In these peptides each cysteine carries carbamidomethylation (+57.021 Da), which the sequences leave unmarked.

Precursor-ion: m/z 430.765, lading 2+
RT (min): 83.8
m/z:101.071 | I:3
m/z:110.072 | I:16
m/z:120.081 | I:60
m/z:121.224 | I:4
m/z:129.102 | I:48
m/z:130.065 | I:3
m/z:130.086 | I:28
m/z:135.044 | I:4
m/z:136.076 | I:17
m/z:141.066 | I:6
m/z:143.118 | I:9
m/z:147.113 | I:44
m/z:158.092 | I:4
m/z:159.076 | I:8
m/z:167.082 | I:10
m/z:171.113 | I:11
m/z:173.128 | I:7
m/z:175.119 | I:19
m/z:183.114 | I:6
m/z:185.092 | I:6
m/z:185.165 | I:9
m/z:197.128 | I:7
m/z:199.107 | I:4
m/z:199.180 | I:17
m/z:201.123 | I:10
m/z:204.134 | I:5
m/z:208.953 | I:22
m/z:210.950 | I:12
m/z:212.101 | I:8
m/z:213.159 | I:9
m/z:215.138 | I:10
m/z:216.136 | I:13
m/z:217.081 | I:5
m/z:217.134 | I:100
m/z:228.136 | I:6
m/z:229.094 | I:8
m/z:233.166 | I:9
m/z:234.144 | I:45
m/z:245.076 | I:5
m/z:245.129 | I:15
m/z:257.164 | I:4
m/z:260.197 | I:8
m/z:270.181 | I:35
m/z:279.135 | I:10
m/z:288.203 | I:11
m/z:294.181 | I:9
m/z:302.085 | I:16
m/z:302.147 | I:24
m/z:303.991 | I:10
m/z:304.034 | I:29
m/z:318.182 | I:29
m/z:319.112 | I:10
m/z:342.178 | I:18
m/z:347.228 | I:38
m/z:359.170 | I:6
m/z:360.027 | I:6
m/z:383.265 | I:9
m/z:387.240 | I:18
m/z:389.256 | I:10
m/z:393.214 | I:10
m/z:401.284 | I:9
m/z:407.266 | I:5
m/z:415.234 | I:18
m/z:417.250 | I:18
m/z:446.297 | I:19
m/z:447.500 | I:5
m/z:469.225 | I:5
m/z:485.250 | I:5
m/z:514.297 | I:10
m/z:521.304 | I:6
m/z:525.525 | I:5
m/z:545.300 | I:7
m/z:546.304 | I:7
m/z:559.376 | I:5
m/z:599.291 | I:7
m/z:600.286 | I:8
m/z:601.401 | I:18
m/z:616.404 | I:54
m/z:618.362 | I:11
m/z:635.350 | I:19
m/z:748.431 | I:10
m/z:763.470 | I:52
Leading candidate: PFGIVLSK (confidence 99%)
Mods: none
Theoretical neutral mass: 859.5167 Da
Bonds covered: 7 of 7
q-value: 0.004
Protein match: GTPase Obg (obgE, A0AAI8MM32)
Protein positions: 274-281
Stretches of unproven order: none
Labelled peaks: 217.134 a2, 120.081 immonium F, 616.404 y6, 763.470 y7, 129.102 y1-H2O, 234.144 y2, 147.113 y1, 347.228 y3, 270.181 int. GIV, 318.182 int. FGI, 130.086 y1-NH3, 302.147 b3, 446.297 y4, 415.234 b4, 387.240 a4, 417.250 int. FGIV, 245.129 b2, 216.136 y2-H2O, 171.113 int. GI, 201.123 int. LS, 215.138 y4-NH3++, 514.297 b5, 383.265 int. GIVL, 213.159 int. IV, 143.118 int. GI-CO, 185.165 int. IV-CO, 173.128 int. LS-CO, 183.114 int. LS-H2O, 559.376 y5

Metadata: Taxon: Helicobacter cinaedi CCUG 18818 = ATCC BAA-847. Cleaved with trypsin. The data come from Q Exactive HF.